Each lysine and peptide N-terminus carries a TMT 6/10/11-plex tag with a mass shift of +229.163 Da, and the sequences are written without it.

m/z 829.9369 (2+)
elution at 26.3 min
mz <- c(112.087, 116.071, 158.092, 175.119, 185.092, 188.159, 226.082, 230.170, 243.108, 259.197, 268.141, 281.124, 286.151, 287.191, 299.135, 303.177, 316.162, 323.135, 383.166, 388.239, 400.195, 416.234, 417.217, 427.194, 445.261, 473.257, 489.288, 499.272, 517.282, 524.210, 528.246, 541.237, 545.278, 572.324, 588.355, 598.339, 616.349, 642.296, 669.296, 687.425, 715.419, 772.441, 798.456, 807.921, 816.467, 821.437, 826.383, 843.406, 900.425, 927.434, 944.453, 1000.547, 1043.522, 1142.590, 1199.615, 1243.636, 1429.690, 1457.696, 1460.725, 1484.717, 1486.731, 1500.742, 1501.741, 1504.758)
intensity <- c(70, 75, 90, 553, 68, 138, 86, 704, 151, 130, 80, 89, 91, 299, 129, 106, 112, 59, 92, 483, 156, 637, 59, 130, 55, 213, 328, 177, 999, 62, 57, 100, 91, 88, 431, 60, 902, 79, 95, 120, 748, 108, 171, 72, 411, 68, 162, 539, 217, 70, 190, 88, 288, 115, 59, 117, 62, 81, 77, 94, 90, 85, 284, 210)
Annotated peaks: [(175.119, "y1 +R"), (303.177, "y2 +Q"), (417.217, "y3 +N"), (545.278, "y4 +Q"), (843.406, "y7 +PSN"), (944.453, "y8 +T"), (1043.522, "y9 +V"), (1142.590, "y10 +V"), (1243.636, "y11 +T"), (287.191, "b1 +G"), (416.234, "b2 +E"), (517.282, "b3 +T"), (616.349, "b4 +V"), (715.419, "b5 +V"), (816.467, "b6 +T"), (1000.547, "b8 +PS"), (158.092, "y1-NH3"), (286.151, "y2-NH3"), (400.195, "y3-NH3"), (642.296, "y5-NH3"), (826.383, "y7-NH3"), (927.434, "y8-NH3"), (499.272, "b3-H2O"), (598.339, "b4-H2O"), (798.456, "b6-H2O"), (259.197, "a1"), (388.239, "a2"), (489.288, "a3"), (588.355, "a4"), (687.425, "a5"), (185.092, "internal PS"), (243.108, "internal NQ"), (281.124, "internal PSN-H2O"), (299.135, "internal PSN"), (427.194, "internal PSNQ"), (541.237, "internal PSNQN"), (669.296, "internal PSNQNQ"), (112.087, "Imm-R-NH3"), (230.170, "cleaved tag")]
Candidates: {"GETVVTPSNQNQR": 0.99}
Chemical formula: C65[13C]4H116N21[15N]O25
Calculated monoisotopic mass: 1657.8587 Da
Precursor error: +0.4 ppm
Share of listed intensity explained: 80%
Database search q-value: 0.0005
Protein match: Low-temperature-induced 65 kDa protein (KIW84_012911, A0A9D5BIT4)
Residues: 808-820
Organism: Pisum sativum
Observed mass: 1657.859 Da
Order not fixed by the main ion series: P7-S8

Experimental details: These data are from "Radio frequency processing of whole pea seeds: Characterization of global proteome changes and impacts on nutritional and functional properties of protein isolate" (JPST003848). The sample analysed here came from Lathyrus oleraceus subsp. oleraceus. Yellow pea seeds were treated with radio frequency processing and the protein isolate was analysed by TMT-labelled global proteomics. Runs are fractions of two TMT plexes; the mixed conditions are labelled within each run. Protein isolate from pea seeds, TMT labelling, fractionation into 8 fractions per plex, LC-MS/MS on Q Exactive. Sample conditions: material: seed protein isolate. Protein cleavage by trypsin. Fragmentation: HCD; instrument: Q Exactive.